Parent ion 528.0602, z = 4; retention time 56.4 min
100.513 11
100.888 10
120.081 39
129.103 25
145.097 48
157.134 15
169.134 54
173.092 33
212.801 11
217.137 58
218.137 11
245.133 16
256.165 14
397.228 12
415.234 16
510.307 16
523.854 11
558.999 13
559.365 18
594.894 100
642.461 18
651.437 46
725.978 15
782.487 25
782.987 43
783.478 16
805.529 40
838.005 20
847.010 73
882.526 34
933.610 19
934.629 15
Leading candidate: LMTAEDFLAALKYLLRLK
Assignment confidence: confident
Alternative assignments: none close
Modifications: none
Calculated mass: 2108.2068 Da
Precursor mass error: +2.3 ppm
Intensity explained: 74%
Cleavages seen: 10 of 17
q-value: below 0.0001
From protein: DNA-directed RNA polymerase subunit beta (rpoB, B2UQY2)
Protein positions: 351-368
Protein's organism: Akkermansia muciniphila
Neutral mass: 2108.212 Da
Marked peaks: 120.081 (immonium F); 129.103 (y1-H2O+); 145.097 (TA-CO internal); 173.092 (TA internal); 217.137 (a2+); 245.133 (b2+); 256.165 (LAA internal); 523.854 (y8++); 594.894 (y10++); 642.461 (y5+); 651.437 (y11++); 782.487 (y13++); 782.987 (y13++ iso1); 805.529 (y6+); 838.005 (y14-H2O++); 847.010 (y14++); 882.526 (y15++); 933.610 (y7+)

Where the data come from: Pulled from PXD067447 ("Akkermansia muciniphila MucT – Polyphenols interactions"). Species: Akkermansia muciniphila ATCC BAA-835. Sample conditions: strain: MucT (ATCC BAA-835); material: cells; medium: basal medium; treatment: vehicle control; time: 21 h. The digestion used trypsin. The measurements used Orbitrap Exploris 480 as the mass spectrometer and HCD for fragmentation.